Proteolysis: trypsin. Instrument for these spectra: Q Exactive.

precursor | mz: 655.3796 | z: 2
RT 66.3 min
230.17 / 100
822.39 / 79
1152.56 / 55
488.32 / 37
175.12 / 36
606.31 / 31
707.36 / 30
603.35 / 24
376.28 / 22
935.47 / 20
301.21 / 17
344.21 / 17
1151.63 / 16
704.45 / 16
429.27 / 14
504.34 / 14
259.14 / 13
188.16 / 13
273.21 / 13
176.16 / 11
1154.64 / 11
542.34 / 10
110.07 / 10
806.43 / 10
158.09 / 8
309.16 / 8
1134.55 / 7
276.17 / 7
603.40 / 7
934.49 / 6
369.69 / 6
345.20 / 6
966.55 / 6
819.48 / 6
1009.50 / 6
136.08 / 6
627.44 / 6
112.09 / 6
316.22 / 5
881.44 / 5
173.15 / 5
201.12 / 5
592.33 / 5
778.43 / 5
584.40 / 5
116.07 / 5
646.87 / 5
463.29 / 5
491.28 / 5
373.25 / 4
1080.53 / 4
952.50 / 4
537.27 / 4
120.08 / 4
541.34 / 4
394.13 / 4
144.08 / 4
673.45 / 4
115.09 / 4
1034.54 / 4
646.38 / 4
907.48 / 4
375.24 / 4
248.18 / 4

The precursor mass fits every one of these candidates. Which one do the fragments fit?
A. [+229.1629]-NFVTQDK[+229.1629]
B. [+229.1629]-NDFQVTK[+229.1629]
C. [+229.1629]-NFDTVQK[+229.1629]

C, peptide [+229.1629]-NFDTVQK[+229.1629]. b and y ion matches: 6 for A, 6 for B and 12 for C.

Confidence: 99%
Peak identities:
tag ion 230.17
b3 606.31
b4 707.36
y1 376.28
b1 344.21
y4 704.45
y2 504.34
b5 806.43
y3 603.40
b6 934.49
y6 966.55
y5 819.48
a1 316.22
a5 778.43
precursor-NH3^2+ 646.87
a2 463.29
b2 491.28
F immonium 120.08
precursor-H2O^2+ 646.38